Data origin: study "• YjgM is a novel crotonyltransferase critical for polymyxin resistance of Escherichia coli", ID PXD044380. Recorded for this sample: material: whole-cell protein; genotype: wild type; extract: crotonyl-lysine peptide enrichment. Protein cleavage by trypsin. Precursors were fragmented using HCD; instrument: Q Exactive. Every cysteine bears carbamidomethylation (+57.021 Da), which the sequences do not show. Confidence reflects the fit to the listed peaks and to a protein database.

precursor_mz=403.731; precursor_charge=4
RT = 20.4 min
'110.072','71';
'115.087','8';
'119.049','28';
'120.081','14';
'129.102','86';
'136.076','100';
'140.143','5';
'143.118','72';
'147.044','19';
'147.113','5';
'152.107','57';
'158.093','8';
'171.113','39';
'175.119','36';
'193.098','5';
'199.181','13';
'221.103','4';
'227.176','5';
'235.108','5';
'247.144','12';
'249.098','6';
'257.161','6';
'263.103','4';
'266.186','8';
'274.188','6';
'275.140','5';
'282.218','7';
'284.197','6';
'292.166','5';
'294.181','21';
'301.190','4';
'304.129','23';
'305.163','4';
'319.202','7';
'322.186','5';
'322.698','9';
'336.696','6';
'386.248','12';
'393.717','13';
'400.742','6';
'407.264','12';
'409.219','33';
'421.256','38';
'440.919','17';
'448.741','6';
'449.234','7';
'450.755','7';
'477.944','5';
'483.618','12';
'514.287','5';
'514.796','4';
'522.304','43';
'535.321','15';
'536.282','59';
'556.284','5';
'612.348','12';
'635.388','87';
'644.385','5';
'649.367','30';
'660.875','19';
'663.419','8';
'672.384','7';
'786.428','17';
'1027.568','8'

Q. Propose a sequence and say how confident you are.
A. YKPK[Crotonyl]LQHIDFVR
Est. probability: 0.90
Other candidates: none

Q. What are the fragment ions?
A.
ion	m/z
imm(H)	110.072
imm(F)	120.081
imm(Y)	136.076
y(1)-NH3	158.093
y(1)	175.119
internal DF-CO	235.108
internal FV	247.144
y(2)-NH3	257.161
internal DF	263.103
internal PK[Crotonyl]-CO	266.186
y(2)	274.188
b(2)-NH3	275.140
b(2)	292.166
internal PK[Crotonyl]	294.181
y(6)^2	393.717
internal PK[Crotonyl]L	407.264
y(3)	421.256
y(10)^3	440.919
y(7)-H2O^2	448.741
y(7)-NH3^2	449.234
y(11)^3	483.618
y(8)^2	514.287
internal PK[Crotonyl]LQ	535.321
y(4)	536.282
y(9)^2	612.348
y(5)	649.367
y(10)^2	660.875
internal PK[Crotonyl]LQH	672.384
y(6)	786.428
y(8)	1027.568

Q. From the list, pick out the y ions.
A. y1, y2, y3, y4, y5, y6, y8, y9, y10 and y11.

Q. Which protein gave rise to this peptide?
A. Large ribosomal subunit protein bL25 (rplY, Q8XE69), residues 82 to 93.

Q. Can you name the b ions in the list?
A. b2.